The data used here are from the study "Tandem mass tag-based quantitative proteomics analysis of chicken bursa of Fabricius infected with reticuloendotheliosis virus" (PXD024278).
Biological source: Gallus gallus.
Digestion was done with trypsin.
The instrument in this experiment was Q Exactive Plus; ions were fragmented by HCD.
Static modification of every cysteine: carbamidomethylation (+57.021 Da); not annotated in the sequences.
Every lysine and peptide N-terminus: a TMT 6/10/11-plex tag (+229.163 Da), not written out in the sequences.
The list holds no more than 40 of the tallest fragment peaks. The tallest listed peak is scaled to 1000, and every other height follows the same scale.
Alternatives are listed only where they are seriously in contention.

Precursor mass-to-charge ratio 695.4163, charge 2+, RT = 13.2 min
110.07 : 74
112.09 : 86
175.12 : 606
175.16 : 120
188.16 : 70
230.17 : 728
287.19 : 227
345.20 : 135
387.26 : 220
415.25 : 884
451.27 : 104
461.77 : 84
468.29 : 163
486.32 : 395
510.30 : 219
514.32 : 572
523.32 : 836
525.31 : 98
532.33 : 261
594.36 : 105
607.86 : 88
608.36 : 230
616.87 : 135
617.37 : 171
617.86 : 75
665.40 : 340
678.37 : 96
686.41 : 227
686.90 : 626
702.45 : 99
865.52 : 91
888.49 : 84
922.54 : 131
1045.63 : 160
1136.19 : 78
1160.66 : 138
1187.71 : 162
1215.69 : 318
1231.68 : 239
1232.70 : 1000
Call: DKYGPPVR [confident]
Modifications: only the fixed ones; Mass error: -0.1 ppm; Observed mass: 1388.818 Da; Order not fixed by the main ion series: P6-V7
Fragment ions: y7++ = 523.32, intact tag = 230.17, precursor-NH3++ = 686.90, y1+ = 175.12, b7++ = 608.36, precursor-H2O++ = 686.41, b5++ = 510.30, y4+ = 468.29, y7+ = 1045.63, b1+ = 345.20, b4+ = 922.54, y4-NH3+ = 451.27, b2+ = 702.45, y5+ = 525.31, b3+ = 865.52, R-NH3 immonium = 112.09, b4++ = 461.77